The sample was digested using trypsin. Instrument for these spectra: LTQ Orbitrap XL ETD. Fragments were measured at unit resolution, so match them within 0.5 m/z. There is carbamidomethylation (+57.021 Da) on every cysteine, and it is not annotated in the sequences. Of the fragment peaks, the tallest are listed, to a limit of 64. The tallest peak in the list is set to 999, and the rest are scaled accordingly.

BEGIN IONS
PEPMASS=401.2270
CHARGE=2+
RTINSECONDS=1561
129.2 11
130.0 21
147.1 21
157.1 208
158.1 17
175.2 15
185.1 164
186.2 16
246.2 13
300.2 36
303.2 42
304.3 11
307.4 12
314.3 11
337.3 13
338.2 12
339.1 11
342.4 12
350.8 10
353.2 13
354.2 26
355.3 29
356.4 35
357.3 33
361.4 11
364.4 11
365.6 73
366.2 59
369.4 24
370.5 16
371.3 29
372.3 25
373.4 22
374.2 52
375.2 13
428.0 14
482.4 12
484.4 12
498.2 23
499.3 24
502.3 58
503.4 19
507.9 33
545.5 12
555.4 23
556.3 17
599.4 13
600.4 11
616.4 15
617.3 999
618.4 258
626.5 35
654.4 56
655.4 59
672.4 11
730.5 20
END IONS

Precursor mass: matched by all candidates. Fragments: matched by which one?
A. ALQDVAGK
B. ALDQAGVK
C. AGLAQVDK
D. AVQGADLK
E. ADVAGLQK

It is B, ALDQAGVK. Matched b and y ion counts: 8 for A, 14 for B, 7 for C, 7 for D and 5 for E.

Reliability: 99%
What each peak is: 130.0 y(1)-NH3; 147.1 y(1); 157.1 a(2); 185.1 b(2); 300.2 b(3); 303.2 y(3); 374.2 y(4); 375.2 y(4) iso1; 499.3 b(5); 502.3 y(5); 503.4 y(5) iso1; 617.3 y(6); 618.4 y(6) iso1; 655.4 b(7); 730.5 y(7)